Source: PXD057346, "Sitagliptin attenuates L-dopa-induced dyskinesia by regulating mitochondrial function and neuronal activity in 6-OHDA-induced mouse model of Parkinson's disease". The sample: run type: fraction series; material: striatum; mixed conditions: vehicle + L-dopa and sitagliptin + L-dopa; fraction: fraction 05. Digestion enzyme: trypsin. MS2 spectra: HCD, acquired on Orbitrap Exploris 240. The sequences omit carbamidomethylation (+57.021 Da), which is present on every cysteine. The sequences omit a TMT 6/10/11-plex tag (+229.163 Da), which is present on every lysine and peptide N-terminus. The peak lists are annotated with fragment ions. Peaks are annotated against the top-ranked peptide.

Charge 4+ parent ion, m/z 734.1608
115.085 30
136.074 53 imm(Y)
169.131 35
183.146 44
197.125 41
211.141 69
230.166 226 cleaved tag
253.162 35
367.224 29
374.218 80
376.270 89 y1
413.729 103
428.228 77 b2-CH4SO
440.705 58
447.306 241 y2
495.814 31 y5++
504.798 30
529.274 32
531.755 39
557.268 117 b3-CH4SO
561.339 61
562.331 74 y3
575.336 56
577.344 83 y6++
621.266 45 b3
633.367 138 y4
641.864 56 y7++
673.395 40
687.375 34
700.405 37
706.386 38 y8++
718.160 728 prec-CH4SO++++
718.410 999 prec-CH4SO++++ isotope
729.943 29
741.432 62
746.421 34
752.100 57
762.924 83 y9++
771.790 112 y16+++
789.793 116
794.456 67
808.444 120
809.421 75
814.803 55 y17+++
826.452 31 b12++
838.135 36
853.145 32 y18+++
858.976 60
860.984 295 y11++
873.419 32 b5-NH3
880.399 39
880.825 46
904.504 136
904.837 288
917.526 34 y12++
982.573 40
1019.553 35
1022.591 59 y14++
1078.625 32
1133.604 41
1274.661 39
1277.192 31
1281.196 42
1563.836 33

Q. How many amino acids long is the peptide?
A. 19 residues.

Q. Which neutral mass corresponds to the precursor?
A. 2932.614 Da, from (m/z − 1.00728) × 4.

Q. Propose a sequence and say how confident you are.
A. M[+15.9949]DELRPLIPVLEEYKADAK (high, 99%)

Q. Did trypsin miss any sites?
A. 1: after K15.

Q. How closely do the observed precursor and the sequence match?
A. Theoretical m/z = 734.1711, thus error = -14.0 ppm.

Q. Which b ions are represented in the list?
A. b3 and b12.

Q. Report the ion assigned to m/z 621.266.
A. At m/z 621.266 the ion is b3, which denotes the first 3 residues (MDE), charge 1+.